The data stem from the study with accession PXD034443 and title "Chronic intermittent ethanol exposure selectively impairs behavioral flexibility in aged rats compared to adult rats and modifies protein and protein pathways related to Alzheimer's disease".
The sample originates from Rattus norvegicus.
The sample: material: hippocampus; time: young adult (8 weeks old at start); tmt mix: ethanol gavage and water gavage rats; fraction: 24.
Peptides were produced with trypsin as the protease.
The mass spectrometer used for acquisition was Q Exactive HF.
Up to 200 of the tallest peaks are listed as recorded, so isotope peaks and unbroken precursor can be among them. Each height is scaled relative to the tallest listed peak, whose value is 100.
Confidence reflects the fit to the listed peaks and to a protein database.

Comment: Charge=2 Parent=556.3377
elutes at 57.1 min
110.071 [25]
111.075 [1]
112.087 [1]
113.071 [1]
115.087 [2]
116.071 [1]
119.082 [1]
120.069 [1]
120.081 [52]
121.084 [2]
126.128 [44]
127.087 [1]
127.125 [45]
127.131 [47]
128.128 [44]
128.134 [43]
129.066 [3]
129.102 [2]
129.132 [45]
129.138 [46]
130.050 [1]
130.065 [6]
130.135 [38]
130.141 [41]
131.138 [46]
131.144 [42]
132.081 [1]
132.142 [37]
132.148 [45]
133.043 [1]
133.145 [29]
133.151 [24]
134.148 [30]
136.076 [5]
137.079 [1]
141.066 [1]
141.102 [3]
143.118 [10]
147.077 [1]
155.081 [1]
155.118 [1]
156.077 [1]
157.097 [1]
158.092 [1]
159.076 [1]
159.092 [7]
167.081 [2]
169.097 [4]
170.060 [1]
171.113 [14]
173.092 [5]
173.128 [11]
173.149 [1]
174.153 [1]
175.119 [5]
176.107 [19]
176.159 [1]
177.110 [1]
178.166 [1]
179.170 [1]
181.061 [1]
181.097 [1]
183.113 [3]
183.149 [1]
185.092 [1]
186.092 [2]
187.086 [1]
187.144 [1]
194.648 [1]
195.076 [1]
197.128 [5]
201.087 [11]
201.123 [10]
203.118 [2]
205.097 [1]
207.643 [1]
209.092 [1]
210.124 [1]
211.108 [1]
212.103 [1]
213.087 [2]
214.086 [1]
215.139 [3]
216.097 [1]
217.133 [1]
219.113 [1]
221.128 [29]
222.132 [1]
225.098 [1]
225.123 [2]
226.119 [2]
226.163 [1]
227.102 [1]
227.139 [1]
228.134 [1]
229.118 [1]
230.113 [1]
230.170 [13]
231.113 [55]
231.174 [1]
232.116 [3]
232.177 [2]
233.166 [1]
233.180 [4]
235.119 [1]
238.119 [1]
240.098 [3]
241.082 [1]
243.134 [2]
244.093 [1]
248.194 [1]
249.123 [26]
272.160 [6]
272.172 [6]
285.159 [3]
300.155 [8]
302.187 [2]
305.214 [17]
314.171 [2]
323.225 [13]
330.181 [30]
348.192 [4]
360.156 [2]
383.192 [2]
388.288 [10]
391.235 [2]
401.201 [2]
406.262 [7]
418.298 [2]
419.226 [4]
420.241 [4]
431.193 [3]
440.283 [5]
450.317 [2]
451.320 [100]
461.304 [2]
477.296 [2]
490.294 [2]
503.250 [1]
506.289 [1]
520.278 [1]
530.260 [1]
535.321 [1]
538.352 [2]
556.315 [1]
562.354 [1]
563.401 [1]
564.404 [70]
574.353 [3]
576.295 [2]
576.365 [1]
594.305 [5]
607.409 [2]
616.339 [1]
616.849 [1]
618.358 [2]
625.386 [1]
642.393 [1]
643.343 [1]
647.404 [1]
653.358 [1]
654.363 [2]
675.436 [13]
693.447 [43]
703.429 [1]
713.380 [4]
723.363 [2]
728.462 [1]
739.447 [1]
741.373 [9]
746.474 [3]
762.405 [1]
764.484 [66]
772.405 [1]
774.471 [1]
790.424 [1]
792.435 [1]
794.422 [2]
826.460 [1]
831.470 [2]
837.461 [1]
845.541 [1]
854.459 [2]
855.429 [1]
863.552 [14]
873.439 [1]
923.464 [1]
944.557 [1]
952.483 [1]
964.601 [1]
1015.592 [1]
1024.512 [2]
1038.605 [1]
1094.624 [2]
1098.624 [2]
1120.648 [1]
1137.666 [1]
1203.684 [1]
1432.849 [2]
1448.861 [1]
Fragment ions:
* 451.32 = y1
* 564.40 = y2
* 693.45 = y3
* 764.48 = y4
* 863.55 = y5
* 964.60 = y6
* 249.12 = b2
* 348.19 = b3
* 419.23 = b4
* 675.44 = y3-H2O
* 746.47 = y4-H2O
* 845.54 = y5-H2O
* 231.11 = b2-H2O
* 330.18 = b3-H2O
* 530.26 = b5-H2O
* 643.34 = b6-H2O
* 221.13 = a2
* 391.24 = a4
* 143.12 = int VA-CO
* 171.11 = int VA
* 173.09 = int AE-CO
* 173.13 = int TV-CO
* 183.11 = int TV-H2O
* 201.09 = int AE
* 201.12 = int TV
* 215.14 = int EL-CO
* 225.12 = int EL-H2O
* 243.13 = int EL
* 272.16 = int TVA
* 300.16 = int VAE
* 314.17 = int AEL
* 401.20 = int TVAE
* 120.08 = immonium F
* 305.21 = whole tag
* 126.13 = tag reporter
* 127.13 = tag reporter
* 127.13 = tag reporter
* 128.13 = tag reporter
* 128.13 = tag reporter
* 129.13 = tag reporter
* 129.14 = tag reporter
* 130.14 = tag reporter
* 130.14 = tag reporter
* 131.14 = tag reporter
* 131.14 = tag reporter
* 132.14 = tag reporter
* 132.15 = tag reporter
* 133.15 = tag reporter
* 133.15 = tag reporter
* 134.15 = tag reporter
* 121.08 = immonium F isotope
* 222.13 = a2 isotope
* 232.12 = b2-H2O isotope
Candidate sequences:
1. FTVAELK[TMTpro] (firm, 98%)
Molecular formula: C46[13C]7H87N9[15N]2O14; Monoisotopic mass: 1110.6610 Da; Matched intensity: 80%; Bond coverage: 6 of 6; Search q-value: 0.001; From protein: Splicing factor 3b, subunit 2 (Predicted), isoform CRA_a (Sf3b2, A6HZ38); Neutral mass: 1110.661 Da; Stretches of unproven order: none